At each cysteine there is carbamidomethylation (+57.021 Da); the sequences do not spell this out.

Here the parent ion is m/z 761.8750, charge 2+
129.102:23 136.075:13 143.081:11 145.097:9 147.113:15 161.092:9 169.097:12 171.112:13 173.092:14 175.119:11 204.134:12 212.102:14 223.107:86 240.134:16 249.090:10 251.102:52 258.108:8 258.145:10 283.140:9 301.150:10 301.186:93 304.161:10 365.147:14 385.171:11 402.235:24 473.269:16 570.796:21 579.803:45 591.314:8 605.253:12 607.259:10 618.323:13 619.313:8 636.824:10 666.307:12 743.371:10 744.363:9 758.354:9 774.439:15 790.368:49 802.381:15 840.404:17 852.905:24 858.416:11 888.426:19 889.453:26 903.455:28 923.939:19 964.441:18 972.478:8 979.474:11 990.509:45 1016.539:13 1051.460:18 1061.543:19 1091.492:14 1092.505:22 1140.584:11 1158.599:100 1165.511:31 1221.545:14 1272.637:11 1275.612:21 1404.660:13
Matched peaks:
129.102 → y1-H2O
136.075 → Imm-Y
145.097 → AT-CO internal
147.113 → y1
169.097 → PA internal
173.092 → AT internal
204.134 → y2
212.102 → NP internal
223.107 → a2
251.102 → b2
283.140 → NPA internal
301.186 → y3
365.147 → b3
385.171 → PATD internal
402.235 → y4
473.269 → y5
570.796 → y12-H2O^2
579.803 → y12^2
636.824 → y13^2
774.439 → y8
889.453 → y9
990.509 → y10
1061.543 → y11
1140.584 → y12-H2O
1158.599 → y12
1272.637 → y13
Candidates, best first:
#1 SYNPATDSTIATPGK (prob. 99%)
Modified residues: none
Molecular formula: C65H103N17O25
Calculated monoisotopic mass: 1521.7311 Da
Precursor mass error: +2.9 ppm
Intensity explained: 56%
Cleavages seen: 11 of 14
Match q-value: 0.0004
Precursor neutral mass: 1521.735 Da
Order taken from the database: S1-Y2, S8-I10

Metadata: Protease for the digest: trypsin. Fragmentation | HCD.